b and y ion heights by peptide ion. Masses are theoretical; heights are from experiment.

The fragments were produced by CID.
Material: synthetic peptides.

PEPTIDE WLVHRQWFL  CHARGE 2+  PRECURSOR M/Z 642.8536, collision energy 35
279.170/50 "y2+"
300.171/150 "b2+"
399.239/40 "b3+"
410.732/50 "b6++"
443.738/60 "y6++"
465.250/30 "y3+"
493.272/270 "y7++"
503.772/230 "b7++"
536.298/70 "b4+"
549.814/70 "y8++"
577.306/1000 "b8++"
692.399/60 "b5+"
749.409/150 "y5+"
820.458/90 "b6+"
886.468/320 "y6+"
985.537/210 "y7+"
1006.537/80 "b7+"
1098.621/20 "y8+"

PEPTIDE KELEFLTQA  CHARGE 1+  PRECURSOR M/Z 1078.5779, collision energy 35
319.161/10 "y3+"
371.229/40 "b3+"
500.271/110 "b4+"
579.314/40 "y5+"
647.340/140 "b5+"
708.356/20 "y6+"
760.424/600 "b6+"
821.440/20 "y7+"
861.472/420 "b7+"
989.530/1000 "b8+"

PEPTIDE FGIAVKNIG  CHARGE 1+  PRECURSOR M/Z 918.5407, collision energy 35
318.181/10 "b3+"
389.218/40 "b4+"
431.261/110 "y4+"
488.287/140 "b5+"
530.330/70 "y5+"
601.367/50 "y6+"
616.382/110 "b6+"
714.451/20 "y7+"
730.425/170 "b7+"
843.509/1000 "b8+"

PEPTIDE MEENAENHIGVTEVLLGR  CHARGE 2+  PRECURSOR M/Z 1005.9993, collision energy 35
345.224/40 "y3+"
390.133/20 "b3+"
458.309/70 "y4+"
472.282/10 "y9++"
504.176/30 "b4+"
528.824/30 "y10++"
534.724/40 "b9++"
557.377/80 "y5+"
563.235/20 "b10++"
575.213/40 "b5+"
597.354/20 "y11++"
612.769/20 "b11++"
654.375/40 "y12++"
663.293/20 "b12++"
686.420/80 "y6+"
704.256/20 "b6+"
718.896/20 "y13++"
727.814/50 "b13++"
754.415/50 "y14++"
777.349/40 "b14++"
787.467/210 "y7+"
811.436/110 "y15++"
818.299/30 "b7+"
833.891/20 "b15++"
875.958/110 "y16++"
886.536/80 "y8+"
890.433/20 "b16++"
918.943/30 "b17++"
940.479/80 "y17++"
943.557/1000 "y9+"
955.357/230 "b8+"
1056.641/290 "y10+"
1068.442/320 "b9+"
1125.463/60 "b10+"
1193.700/210 "y11+"
1224.531/120 "b11+"
1307.743/220 "y12+"
1325.579/50 "b12+"
1436.786/80 "y13+"
1454.622/30 "b13+"
1507.823/30 "y14+"
1553.690/60 "b14+"
1666.774/30 "b15+"
1779.858/30 "b16+"
1836.880/30 "b17+"

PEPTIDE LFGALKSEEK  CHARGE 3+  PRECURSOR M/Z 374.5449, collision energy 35
147.113/10 "y1+"
261.160/180 "b2+"
276.155/70 "y2+"
367.208/10 "y6++"
402.727/20 "y7++"
423.740/20 "b8++"
431.237/1000 "y8++"
488.261/10 "b9++"
492.230/10 "y4+"
504.772/640 "y9++"
733.409/20 "y6+"